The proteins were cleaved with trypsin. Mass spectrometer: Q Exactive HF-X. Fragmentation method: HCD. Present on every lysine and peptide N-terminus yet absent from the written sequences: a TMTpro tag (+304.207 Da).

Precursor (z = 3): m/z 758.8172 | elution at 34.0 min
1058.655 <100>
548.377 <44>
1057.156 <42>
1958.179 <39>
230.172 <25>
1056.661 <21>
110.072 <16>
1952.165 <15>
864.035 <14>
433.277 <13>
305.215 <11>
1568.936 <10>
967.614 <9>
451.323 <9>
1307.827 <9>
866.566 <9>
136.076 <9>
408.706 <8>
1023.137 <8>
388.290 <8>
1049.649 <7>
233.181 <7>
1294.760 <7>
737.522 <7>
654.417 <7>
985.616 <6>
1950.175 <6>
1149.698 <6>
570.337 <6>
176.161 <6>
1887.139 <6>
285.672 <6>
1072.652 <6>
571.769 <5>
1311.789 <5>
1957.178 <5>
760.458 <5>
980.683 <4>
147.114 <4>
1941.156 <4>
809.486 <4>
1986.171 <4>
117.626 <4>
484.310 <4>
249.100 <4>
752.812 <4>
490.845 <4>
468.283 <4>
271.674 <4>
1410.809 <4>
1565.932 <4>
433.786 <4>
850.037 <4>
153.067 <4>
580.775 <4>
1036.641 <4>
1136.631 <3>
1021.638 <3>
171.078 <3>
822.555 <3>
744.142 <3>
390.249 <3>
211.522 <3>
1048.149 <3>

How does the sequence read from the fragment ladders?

The uncharged mass of the precursor at m/z 758.8172 (3+) is 2273.430 Da.

Beginning at water plus a proton (19.018), read the y ions from the C-terminus:
y1 451.323: +432.305 = K(+304.21)
y2 548.377: +97.054 = P
y3 980.683: +432.306 = K(+304.21)
y(n) 1307.827: +327.144 = residues left unassigned
Intact peptide (MH+) less the final y ion: 966.61 = residues left unassigned

The b series goes from the N-terminus, and its starting value is a proton (1.007):
b1 737.522: +736.515 = K(+304.21) with the terminal +304.21
b2 866.566: +129.044 = E
b3 967.614: +101.048 = T
b(n) 1294.760: +327.146 = residues left unassigned
Subtract the last b ion from the whole peptide (MH+, less water): 961.67 = residues left unassigned

Sequence with mass gaps: KET[327.146]KPK.

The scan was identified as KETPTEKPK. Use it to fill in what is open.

327.146 = PTE (calculated 327.143)
Its calculated mass is 2273.410 Da, and the precursor gives 2273.430.

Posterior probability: 99%
Assignments: 451.323 [y1+]; 548.377 [y2+]; 980.683 [y3+]; 490.845 [y3++]; 1307.827 [y6+]; 654.417 [y6++]; 737.522 [b1+]; 866.566 [b2+]; 433.786 [b2++]; 967.614 [b3+]; 484.310 [b3++]; 1294.760 [b6+]; 864.035 [b7++]; 760.458 [y8-H2O++]; 752.812 [p-H2O+++]; 305.215 [cleaved tag]